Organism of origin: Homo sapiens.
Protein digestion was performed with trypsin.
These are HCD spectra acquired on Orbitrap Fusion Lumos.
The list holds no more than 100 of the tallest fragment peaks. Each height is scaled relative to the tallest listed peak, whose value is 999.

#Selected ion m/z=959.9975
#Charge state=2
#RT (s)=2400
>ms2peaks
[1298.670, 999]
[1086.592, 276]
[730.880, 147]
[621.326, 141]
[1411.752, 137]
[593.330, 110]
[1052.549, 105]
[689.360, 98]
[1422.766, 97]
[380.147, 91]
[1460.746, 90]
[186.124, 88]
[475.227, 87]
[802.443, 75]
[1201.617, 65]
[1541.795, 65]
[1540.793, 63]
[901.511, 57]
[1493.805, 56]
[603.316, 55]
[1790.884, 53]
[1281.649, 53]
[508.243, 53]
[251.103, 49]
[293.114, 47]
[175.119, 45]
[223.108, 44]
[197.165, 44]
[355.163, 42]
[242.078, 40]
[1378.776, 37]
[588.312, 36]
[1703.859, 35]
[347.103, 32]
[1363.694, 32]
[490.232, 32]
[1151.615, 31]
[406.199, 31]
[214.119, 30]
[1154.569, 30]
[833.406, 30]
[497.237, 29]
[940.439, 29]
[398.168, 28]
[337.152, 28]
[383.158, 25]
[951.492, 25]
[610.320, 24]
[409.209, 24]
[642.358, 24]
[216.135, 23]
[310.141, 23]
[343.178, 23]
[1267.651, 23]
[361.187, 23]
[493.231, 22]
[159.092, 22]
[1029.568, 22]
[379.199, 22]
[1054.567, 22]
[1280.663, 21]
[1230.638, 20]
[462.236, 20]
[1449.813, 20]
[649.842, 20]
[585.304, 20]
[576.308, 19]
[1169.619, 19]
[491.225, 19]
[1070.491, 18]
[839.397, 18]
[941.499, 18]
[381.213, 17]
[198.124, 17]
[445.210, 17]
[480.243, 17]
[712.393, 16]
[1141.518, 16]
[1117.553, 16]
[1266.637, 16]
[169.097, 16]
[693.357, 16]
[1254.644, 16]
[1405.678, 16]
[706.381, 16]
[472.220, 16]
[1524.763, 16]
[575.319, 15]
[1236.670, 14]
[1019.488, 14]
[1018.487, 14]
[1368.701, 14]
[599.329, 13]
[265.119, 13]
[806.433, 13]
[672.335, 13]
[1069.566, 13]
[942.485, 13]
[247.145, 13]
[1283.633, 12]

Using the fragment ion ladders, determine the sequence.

Neutral precursor mass: 1917.980 Da, from m/z 959.9975 at charge 2+.

The y-ion series, read from the C-terminus, with a start of 19.018 (water plus a proton):
y1 175.119: +156.101 = R
y ion 475.227: +300.108 = a gap (could be H + Y, or N + W, in either order)
y ion 588.312: +113.085 = L/I
y ion 689.360: +101.048 = T
y ion 802.443: +113.083 = L/I
y ion 901.511: +99.068 = V
y ion 1029.568: +128.057 = Q
y ion 1086.592: +57.024 = G
y ion 1201.617: +115.025 = D
y ion 1298.670: +97.053 = P
y ion 1411.752: +113.082 = L/I
y ion 1540.793: +129.041 = E
y ion 1703.859: +163.066 = Y
y ion 1790.884: +87.025 = S
Taking the last y ion from MH+ leaves 128.10 = K

b series, N-terminal end first, starting from the mass of a proton (1.007):
b2 216.135: +215.128 = a gap (could be K + S, in either order)
b3 379.199: +163.064 = Y
b4 508.243: +129.044 = E
b5 621.326: +113.083 = L/I
b7 833.406: +212.080 = a gap (could be D + P, in either order)
b9 1018.487: +185.081 = a gap (could be A + N, or G + Q, in either order)
b10 1117.553: +99.066 = V
b11 1230.638: +113.085 = L/I

Combined: KSYELPDGQVLTL[300.108]R. These steps give only the mass of each gap. Read L as L or I.

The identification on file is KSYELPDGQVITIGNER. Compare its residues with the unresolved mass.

The gap of 300.108 is GNE, calculated 300.107.
Total: 1917.980 Da calculated, 1917.980 Da from the precursor.

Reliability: firm
Fragment matches: 1298.670 [y_12] | 1086.592 [y_10] | 621.326 [b_5] | 1411.752 [y_13] | 593.330 [a_5] | 689.360 [y_6] | 380.147 [SYE internal] | 475.227 [y_4] | 802.443 [y_7] | 1201.617 [y_11] | 1541.795 [y_14 iso1] | 1540.793 [y_14] | 901.511 [y_8] | 603.316 [b_5-18] | 1790.884 [y_16] | 1281.649 [y_12-17] | 508.243 [b_4] | 251.103 [SY internal] | 293.114 [YE internal] | 175.119 [y_1] | 223.108 [SY-28 internal] | 588.312 [y_5] | 1703.859 [y_15] | 490.232 [b_4-18] | 406.199 [YEL internal] | 833.406 [b_7] | 497.237 [PDGQV internal] | 398.168 [PDGQ internal] | 951.492 [precursor-17^2] | 610.320 [PDGQVI internal] | 216.135 [b_2] | 361.187 [b_3-18] | 493.231 [SYEL internal] | 1029.568 [y_9] | 379.199 [b_3] | 1280.663 [y_12-18] | 1230.638 [b_11] | 649.842 [y_12^2] | 198.124 [b_2-18] | 480.243 [a_4] | 1117.553 [b_10] | 706.381 [y_13^2] | 1019.488 [b_9 iso1] | 1018.487 [b_9] | 265.119 [YE-28 internal] | 672.335 [y_6-17] | 1069.566 [y_10-17]